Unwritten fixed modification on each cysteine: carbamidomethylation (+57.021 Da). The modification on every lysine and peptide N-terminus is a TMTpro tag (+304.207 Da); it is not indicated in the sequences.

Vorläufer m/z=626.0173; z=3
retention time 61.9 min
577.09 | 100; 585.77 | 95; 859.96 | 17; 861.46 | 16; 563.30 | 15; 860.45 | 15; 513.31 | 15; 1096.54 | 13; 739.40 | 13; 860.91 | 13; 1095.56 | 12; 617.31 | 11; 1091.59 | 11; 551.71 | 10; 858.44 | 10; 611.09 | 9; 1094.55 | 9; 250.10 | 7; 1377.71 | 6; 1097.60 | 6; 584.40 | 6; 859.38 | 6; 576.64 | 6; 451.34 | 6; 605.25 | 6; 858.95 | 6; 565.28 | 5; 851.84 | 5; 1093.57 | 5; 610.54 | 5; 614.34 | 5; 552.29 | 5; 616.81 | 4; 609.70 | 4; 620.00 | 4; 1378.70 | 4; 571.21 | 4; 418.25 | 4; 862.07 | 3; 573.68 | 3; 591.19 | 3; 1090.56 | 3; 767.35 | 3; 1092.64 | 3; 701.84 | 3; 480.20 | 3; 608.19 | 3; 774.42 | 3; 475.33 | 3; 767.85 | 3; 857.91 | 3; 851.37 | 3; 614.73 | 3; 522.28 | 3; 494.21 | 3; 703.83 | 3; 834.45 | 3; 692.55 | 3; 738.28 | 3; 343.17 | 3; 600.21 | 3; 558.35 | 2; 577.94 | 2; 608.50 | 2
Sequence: AVLGEGAFVNDRPAR (fairly confident, 90%)
Modified residues: only the fixed ones
Chemical formula: C76[13C]7H135N23[15N]2O24
Monoisotopic mass: 1875.0287 Da
Share of listed intensity explained: 9%
Bonds covered: 6 of 14
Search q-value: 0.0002
Protein match: Inositol-1-monophosphatase (KY5_5989, A0A291QHL1)
Position in protein: 145-159
Order taken from the database: A1-V2, L3-E5, G6-N10, P13-A14
Ion assignments: 343.17 = y3+, 614.34 = y5+, 551.71 = y10++, 475.33 = b2+, 774.42 = b5+, 1377.71 = b11+, 767.35 = b12++, 851.37 = b14++, 617.31 = a4+, 1378.70 = b11+ M+1

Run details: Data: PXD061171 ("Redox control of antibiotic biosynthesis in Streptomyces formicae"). The sample derives from Streptomyces formicae. Experimental condition: material: whole-cell biomass; medium: SFM agar; time: 5 days growth. Protease used: trypsin. Measured on Orbitrap Eclipse (CID). Fragment m/z values are accurate only to about 0.5.